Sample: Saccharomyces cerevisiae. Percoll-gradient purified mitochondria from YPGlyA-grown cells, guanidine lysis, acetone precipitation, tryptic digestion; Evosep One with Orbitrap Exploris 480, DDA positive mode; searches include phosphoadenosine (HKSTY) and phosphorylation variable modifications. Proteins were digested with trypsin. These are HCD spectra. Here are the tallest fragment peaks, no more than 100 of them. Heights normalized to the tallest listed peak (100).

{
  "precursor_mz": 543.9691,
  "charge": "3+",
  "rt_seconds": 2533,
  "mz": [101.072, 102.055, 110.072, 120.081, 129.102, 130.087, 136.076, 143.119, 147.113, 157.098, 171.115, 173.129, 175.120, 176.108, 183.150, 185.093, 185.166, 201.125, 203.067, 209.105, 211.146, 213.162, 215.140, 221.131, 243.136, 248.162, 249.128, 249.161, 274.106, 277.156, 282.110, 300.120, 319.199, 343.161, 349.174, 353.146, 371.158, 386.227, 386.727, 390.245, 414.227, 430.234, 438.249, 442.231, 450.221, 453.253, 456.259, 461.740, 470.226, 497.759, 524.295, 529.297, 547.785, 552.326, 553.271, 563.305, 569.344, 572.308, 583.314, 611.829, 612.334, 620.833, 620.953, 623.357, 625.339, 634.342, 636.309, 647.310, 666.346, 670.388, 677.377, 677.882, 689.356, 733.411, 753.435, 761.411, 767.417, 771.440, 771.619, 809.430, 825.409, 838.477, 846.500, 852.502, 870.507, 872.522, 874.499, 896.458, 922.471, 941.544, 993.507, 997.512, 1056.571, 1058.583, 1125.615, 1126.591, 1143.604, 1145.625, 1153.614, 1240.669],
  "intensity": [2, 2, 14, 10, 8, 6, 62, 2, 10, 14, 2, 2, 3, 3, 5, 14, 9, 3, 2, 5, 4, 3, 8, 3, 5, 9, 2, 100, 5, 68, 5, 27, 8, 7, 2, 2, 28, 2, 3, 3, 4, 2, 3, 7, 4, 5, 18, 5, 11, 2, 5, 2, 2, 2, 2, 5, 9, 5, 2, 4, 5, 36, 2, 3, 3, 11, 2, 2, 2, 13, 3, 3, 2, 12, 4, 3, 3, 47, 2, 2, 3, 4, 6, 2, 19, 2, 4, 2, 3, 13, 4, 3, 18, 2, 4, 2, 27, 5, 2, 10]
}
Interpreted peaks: 147.11 (y1 +K) | 248.16 (y2 +T) | 319.20 (y3 +A) | 456.26 (y4 +H) | 569.34 (y5 +L) | 670.39 (y6 +T) | 771.44 (y7 +T) | 386.23 (y7++) | 870.51 (y8 +V) | 941.54 (y9 +A) | 1056.57 (y10 +D) | 1143.60 (y11 +S) | 572.31 (y11++) | 1240.67 (y12 +P) | 620.83 (y12++) | 414.23 (y12+++) | 677.38 (y13++ +I) | 277.16 (b2 +IY) | 390.25 (b3 +I) | 689.36 (b6 +PSD) | 129.10 (y1-H2O) | 130.09 (y1-NH3) | 438.25 (y4-H2O) | 753.44 (y7-H2O) | 852.50 (y8-H2O) | 1126.59 (y11-NH3) | 563.31 (y11-H2O++) | 611.83 (y12-H2O++) | 249.16 (a2) | 143.12 (int. AV-CO) | 157.10 (int. PS-CO) | 171.12 (int. AV) | 173.13 (int. VT-CO) | 183.15 (int. IP-CO) | 185.09 (int. PS) | 201.13 (int. VT) | 203.07 (int. SD) | 209.11 (int. HA) | 211.15 (int. IP) | 215.14 (int. TL) | 274.11 (int. SDA) | 282.11 (int. PSD-H2O) | 300.12 (int. PSD) | 371.16 (int. PSDA) | 470.23 (int. PSDAV) | 110.07 (immonium H) | 136.08 (immonium Y) | 612.33 (y12-H2O++ 13C) | 677.88 (y13++ 13C)
Best match: IYIPSDAVTTLHATK
Certainty: 50%
Competing matches: IYIPSDAVTTIHATK 50%
These differ only by I and L, which have the same mass.
Measured neutral mass: 1628.885 Da
Probable co-eluting peptide: ELIVAITSDK (2+, m/z 544.82): 243.14 (b2) | 349.17 (y3) | 450.22 (y4) | 634.34 (y6) | 733.41 (y7) | 846.50 (y8)